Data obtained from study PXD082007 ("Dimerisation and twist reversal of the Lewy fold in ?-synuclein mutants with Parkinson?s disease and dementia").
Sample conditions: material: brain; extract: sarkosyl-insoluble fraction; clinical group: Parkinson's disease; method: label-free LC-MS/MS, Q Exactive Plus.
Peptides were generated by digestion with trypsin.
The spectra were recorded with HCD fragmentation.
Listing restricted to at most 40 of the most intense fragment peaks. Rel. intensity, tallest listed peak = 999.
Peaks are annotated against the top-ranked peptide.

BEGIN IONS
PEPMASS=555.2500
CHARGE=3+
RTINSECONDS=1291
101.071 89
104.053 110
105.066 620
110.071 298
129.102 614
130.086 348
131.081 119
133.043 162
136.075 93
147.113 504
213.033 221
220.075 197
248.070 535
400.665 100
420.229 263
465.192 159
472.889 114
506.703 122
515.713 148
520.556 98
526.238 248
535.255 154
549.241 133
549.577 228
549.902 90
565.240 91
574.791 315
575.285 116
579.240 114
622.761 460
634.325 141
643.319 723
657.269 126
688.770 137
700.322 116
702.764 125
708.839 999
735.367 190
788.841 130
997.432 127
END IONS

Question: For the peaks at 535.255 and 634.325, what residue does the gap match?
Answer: A gap of 99.070 fits valine (V), residue mass 99.068.

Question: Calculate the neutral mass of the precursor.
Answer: Applying (m/z − 1.00728) × 3 yields 1662.728 Da.

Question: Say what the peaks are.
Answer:
147.113,y1 +K
420.229,y3 +C[Carbamidomethyl]L
535.255,y4 +D
634.325,y5 +V
735.367,y6 +T
574.791,y9^2 +RQE
643.319,y10^2 +H
708.839,y11^2 +M
788.841,y12^2 +C[Carbamidomethyl]
526.238,y12^3
248.070,b2 +SC[Carbamidomethyl]
400.665,b6^2
465.192,b7^2 +E
515.713,b8^2 +T
565.240,b9^2 +V
622.761,b10^2 +D
702.764,b11^2 +C[Carbamidomethyl]
129.102,y1-18
130.086,y1-17
700.322,y11-17^2
506.703,b8-18^2
220.075,a2
549.241,precursor-18^3
549.577,precursor-17^3
101.071,Q immonium
104.053,M immonium
110.071,H immonium
133.043,C(cam) immonium

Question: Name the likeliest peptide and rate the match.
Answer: SC[Carbamidomethyl]MHRQETVDC[Carbamidomethyl]LK (99%)